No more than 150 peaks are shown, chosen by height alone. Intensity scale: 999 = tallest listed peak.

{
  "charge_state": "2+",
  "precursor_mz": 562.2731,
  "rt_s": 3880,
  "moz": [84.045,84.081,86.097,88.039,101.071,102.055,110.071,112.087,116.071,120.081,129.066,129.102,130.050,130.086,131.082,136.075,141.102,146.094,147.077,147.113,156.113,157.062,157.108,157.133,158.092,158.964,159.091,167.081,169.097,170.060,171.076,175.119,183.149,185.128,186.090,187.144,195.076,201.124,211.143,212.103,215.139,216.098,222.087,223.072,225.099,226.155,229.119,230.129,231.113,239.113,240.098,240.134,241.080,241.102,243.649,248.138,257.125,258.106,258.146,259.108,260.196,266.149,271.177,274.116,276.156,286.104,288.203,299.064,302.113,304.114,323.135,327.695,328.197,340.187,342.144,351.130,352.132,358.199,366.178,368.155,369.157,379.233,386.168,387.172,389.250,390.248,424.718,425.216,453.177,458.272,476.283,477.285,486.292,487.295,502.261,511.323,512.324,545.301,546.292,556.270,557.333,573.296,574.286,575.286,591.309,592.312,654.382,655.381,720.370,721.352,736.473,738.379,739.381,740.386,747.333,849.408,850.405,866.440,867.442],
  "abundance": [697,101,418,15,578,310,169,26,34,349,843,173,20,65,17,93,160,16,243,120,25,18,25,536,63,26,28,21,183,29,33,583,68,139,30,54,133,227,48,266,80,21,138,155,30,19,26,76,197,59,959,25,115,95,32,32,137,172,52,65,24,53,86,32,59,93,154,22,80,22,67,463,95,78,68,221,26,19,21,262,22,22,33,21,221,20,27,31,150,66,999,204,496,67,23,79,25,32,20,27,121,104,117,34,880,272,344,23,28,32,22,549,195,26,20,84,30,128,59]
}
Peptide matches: {"EQQFN(deam)STIR": 0.99}
Chemical formula: C47H74N14O18 | Backbone bonds with an ion: 7 of 8 | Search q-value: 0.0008
Peak annotations: y4 476.28, b2-H2O 240.10, y5 591.31, imm(E-H2O) 84.05, y1 175.12, imm(Q) 101.07, y6 738.38, imm(L/I) 86.10, imm(F) 120.08, a1 102.06, y5 isotope 592.31, b3-H2O 368.16, y3 389.25, y4 isotope 477.29, y6 isotope 739.38, b2 258.11, y2 288.20, internal-QQ 257.13, y7 866.44, y5-NH3 574.29, b2-NH3 241.08, y5-H2O 573.30, b2-H2O isotope 241.10, internal-N(deam)ST-H2O 286.10, y2-NH3 271.18, y7-NH3 849.41, internal-TI 215.14, y4-NH3++ 230.13, y4-H2O 458.27, b2 isotope 259.11, y1-NH3 158.09, y7 isotope 867.44, internal-TI-CO 187.14, y5-NH3 isotope 575.29, b3 386.17, y6-NH3 721.35, y7-NH3 isotope 850.41, y6-H2O 720.37, y7-H2O++ 424.72, y6 2nd isotope 740.39, imm(R-NH3) 112.09, y1-H2O 157.11, internal-N(deam)ST 304.11, b3-H2O isotope 369.16

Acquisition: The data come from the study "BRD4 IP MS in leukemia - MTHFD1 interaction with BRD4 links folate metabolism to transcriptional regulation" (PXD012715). The sample is from Homo sapiens. Experimental condition: material: nuclear extract of leukemia cells; treatment: anti-BRD4 pull-down; extract: BRD4 immunopurification, on-bead digest. Protein digestion was performed with trypsin. Acquired on Q Exactive with HCD.